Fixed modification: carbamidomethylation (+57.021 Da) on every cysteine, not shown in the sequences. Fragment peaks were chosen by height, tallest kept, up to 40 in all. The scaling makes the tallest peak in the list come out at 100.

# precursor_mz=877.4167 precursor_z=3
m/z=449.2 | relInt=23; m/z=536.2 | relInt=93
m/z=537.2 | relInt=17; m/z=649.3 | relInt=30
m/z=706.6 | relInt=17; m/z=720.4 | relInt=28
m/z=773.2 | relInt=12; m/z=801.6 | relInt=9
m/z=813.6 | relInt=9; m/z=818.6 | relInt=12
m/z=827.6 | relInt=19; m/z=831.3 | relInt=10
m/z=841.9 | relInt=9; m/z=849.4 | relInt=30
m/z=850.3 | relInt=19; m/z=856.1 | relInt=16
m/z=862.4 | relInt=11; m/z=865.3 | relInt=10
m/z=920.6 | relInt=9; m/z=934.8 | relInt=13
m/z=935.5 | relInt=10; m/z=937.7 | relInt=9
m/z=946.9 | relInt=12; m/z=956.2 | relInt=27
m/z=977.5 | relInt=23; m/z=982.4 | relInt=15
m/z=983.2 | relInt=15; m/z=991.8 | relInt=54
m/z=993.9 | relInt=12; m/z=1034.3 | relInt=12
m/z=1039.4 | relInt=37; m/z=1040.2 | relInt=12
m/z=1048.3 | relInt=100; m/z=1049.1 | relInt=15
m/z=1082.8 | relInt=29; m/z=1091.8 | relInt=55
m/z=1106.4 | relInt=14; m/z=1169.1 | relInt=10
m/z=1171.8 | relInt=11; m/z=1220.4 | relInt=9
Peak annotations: 449.2 is y3, 536.2 is y4, 537.2 is y4 isotope, 649.3 is y5, 720.4 is y6, 818.6 is b15-H2O 2+, 827.6 is b15 2+, 849.4 is y7, 850.3 is y7 isotope, 856.1 is b16 2+, 920.6 is y8, 946.9 is b18-H2O 2+, 956.2 is b18 2+, 977.5 is y9, 991.8 is b19 2+, 1039.4 is b9 or b20-H2O 2+, 1048.3 is b20 2+, 1082.8 is b21-H2O 2+, 1091.8 is b21 2+, 1171.8 is b22 2+
ID: ISHLCTPTELGMIAEGAEALSCNR (prob. 90%)
Chemical formula: C108H180N32O38S3 | Explained intensity: 74% | Backbone bonds with an ion: 8 of 23 | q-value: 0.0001 | Taxon: Trypanosoma brucei | Neutral mass: 2629.228 Da | Order taken from the database: I1-E15, N23-R24

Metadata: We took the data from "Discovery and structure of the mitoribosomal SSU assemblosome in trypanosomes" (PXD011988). Sample organism: Trypanosoma brucei brucei TREU927. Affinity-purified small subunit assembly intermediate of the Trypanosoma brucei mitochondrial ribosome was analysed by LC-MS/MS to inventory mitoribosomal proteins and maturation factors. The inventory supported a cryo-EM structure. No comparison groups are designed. Sample details: strain: TREU927; material: affinity-purified mitoribosomal small subunit assembly intermediate. The proteins underwent trypsin digestion. These spectra were measured on LTQ Orbitrap Elite. Fragment tolerance: 0.5 m/z.